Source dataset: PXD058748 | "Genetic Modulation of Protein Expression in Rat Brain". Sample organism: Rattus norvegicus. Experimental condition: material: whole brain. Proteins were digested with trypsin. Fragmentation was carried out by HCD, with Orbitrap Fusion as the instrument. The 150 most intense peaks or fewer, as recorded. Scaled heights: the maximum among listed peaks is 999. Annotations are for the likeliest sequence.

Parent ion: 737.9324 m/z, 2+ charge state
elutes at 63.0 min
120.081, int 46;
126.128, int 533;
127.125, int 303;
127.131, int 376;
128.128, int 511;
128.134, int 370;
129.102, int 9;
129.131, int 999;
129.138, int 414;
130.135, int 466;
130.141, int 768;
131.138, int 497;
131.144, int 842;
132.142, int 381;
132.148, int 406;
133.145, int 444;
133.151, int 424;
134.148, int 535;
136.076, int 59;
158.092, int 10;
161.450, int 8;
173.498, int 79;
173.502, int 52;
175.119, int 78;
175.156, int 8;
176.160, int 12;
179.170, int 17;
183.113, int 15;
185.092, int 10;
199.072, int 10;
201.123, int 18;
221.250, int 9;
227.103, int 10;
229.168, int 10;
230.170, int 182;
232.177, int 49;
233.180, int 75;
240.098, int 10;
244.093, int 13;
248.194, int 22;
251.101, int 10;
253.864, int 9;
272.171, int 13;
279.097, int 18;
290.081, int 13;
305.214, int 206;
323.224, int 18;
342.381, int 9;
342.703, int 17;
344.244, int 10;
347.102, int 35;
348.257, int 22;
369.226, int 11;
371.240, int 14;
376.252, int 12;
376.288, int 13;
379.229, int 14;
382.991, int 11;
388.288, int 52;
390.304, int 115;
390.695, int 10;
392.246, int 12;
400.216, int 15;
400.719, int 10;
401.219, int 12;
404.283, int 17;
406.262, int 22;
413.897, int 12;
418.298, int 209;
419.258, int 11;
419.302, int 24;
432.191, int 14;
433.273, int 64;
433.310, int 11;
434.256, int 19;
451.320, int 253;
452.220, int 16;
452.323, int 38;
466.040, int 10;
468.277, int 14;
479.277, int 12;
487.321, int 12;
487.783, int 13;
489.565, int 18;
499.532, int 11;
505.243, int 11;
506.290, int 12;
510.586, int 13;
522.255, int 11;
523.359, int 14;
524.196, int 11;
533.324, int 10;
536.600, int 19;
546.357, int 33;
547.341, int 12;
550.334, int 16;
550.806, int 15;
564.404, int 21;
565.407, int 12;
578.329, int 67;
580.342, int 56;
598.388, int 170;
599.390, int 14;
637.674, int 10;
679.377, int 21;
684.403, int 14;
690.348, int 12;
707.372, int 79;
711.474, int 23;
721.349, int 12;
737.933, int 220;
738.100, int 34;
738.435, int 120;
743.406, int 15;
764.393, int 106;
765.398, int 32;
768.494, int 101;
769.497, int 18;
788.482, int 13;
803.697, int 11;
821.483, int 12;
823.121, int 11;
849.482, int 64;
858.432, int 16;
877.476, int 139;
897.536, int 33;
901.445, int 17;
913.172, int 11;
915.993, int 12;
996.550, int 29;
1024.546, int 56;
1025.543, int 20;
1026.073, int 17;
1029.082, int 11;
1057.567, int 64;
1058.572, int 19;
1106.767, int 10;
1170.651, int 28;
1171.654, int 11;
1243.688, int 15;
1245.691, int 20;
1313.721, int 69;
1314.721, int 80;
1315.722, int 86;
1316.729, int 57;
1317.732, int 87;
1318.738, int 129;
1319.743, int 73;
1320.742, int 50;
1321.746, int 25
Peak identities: 451.320 = y1, 598.388 = y2, 711.474 = y3, 768.494 = y4, 897.536 = y5, 1057.567 = y6, 418.298 = b1, 578.329 = b2, 707.372 = b3, 764.393 = b4, 877.476 = b5, 1024.546 = b6, 433.310 = y1-H2O, 390.304 = a1, 550.334 = a2, 679.377 = a3, 849.482 = a5, 996.550 = a6, 737.933 = parent++, 347.102 = C[Carbamidomethyl]EG internal, 120.081 = immonium F, 305.214 = intact tag, 126.128 = reporter, 127.125 = reporter, 127.131 = reporter, 128.128 = reporter, 128.134 = reporter, 129.131 = reporter, 129.138 = reporter, 130.135 = reporter, 130.141 = reporter, 131.138 = reporter, 131.144 = reporter, 132.142 = reporter, 132.148 = reporter, 133.145 = reporter, 133.151 = reporter, 134.148 = reporter, 419.302 = b1 M+1, 452.323 = y1 M+1, 599.390 = y2 M+1, 738.435 = parent++ M+1, 765.398 = b4 M+1, 769.497 = y4 M+1, 1025.543 = b6 M+1, 1058.572 = y6 M+1
Likeliest peptide: [TMTpro]-LC[Carbamidomethyl]EGIFK[TMTpro] - confident
Modifications: a TMTpro tag on the N-terminus, carbamidomethylation on C2 and a TMTpro tag on K7; Calculated monoisotopic mass: 1473.8511 Da; Error: -0.6 ppm; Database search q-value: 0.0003; Protein: Chaperone Ric-8B (Ric8b, Q80ZG0); Residues: 46-52; Taxon: Rattus norvegicus; Residues whose order the peaks leave open: none